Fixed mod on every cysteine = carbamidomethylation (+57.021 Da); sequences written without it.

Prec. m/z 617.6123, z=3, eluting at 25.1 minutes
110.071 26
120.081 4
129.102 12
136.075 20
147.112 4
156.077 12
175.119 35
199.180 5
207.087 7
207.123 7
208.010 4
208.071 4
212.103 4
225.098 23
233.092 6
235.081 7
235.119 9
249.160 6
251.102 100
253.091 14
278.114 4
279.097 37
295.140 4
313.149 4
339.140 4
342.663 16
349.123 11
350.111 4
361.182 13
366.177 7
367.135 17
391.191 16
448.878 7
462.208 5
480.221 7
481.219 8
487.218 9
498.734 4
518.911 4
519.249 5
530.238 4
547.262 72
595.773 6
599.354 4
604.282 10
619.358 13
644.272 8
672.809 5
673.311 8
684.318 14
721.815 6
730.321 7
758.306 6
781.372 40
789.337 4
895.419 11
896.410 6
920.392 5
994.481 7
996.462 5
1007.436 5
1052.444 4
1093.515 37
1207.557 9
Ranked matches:
* DYLN(deam)HNPTNPHWADR (0.98)
PTMs: deamidation on N4; Molecular formula: C81H111N25O26; Calculated mass: 1849.8132 Da; Precursor error: +1.0 ppm; Bonds covered: 12 of 14; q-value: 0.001; Measured neutral mass: 1849.815 Da; Residues the ladder does not order: D1-Y2, A13-D14
Annotation:
imm. H	110.071
imm. Y	136.075
y_1	175.119
PH-CO internal	207.123
NP internal	212.103
N(deam)H-CO internal	225.098
PH internal	235.119
a_2	251.102
N(deam)H internal	253.091
b_2	279.097
NPT-H2O internal	295.140
NPT internal	313.149
y_5++	342.663
y_3	361.182
LN(deam)H internal	366.177
N(deam)HN internal	367.135
y_6++	391.191
LN(deam)HN internal	480.221
y_12+++	487.218
y_8++	498.734
y_4-NH3	530.238
y_4	547.262
y_10-NH3++	595.773
y_10++	604.282
y_11++	672.809
y_11++ isotope	673.311
y_5	684.318
y_12-NH3++	721.815
y_12++	730.321
b_6	758.306
y_6	781.372
y_7	895.419
y_8	996.462
b_9-H2O	1052.444
y_9	1093.515
y_10	1207.557

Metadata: The proteins were cleaved with trypsin. How were the spectra acquired? On Q Exactive, using HCD.